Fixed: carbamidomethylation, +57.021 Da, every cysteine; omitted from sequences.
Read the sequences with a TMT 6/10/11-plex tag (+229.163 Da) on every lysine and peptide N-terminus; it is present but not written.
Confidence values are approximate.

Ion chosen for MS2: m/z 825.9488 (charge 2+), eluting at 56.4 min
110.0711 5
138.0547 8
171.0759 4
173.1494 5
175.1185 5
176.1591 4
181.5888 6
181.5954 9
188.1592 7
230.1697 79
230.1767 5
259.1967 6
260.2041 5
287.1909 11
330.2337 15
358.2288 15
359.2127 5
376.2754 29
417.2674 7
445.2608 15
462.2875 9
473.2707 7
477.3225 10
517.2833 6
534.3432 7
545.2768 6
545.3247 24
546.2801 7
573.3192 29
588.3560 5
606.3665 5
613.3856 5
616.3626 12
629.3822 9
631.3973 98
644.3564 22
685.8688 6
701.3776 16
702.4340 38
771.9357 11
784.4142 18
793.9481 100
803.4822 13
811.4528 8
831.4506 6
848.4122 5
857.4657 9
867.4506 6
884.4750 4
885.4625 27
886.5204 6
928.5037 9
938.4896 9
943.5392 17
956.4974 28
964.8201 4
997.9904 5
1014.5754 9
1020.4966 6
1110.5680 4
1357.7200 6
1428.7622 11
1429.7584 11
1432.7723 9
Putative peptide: GASQAGM[+15.9949]TAPGTK (confidence 0.99)
Mods: oxidation on M7
Molecular formula: C63[13C]8H121N17[15N]2O23S
Calculated monoisotopic mass: 1649.8813 Da
Explained intensity: 74%
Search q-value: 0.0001
Neutral mass: 1649.883 Da
Order taken from the database: none
Fragment ions:
- p-CH4SO++, 793.9481
- y4, 631.3973
- whole tag, 230.1697
- y5, 702.4340
- b4, 573.3192
- y1, 376.2754
- b9-CH4SO, 956.4974
- b8-CH4SO, 885.4625
- a4, 545.3247
- b5, 644.3564
- b7-CH4SO, 784.4142
- y8-CH4SO, 943.5392
- b6, 701.3776
- b2, 358.2288
- a2, 330.2337
- b3, 445.2608
- y6, 803.4822
- a5, 616.3626
- b1, 287.1909
- y2, 477.3225
- y9-CH4SO, 1014.5754
- a3, 417.2674
- y3, 534.3432
- b9, 1020.4966
- y7-CH4SO, 886.5204
- a1, 259.1967
- b7, 848.4122
- y4-H2O, 613.3856
- b11-CH4SO, 1110.5680

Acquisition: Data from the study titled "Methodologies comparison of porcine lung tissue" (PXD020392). The origin of the sample is Sus scrofa domesticus. The sample: material: lung tissue; tmt mix: control and hydrogen sulfide inhalation lung samples; fraction: fraction 4. Digestion: trypsin. The measurements used Orbitrap Fusion Lumos as the mass spectrometer and HCD for fragmentation.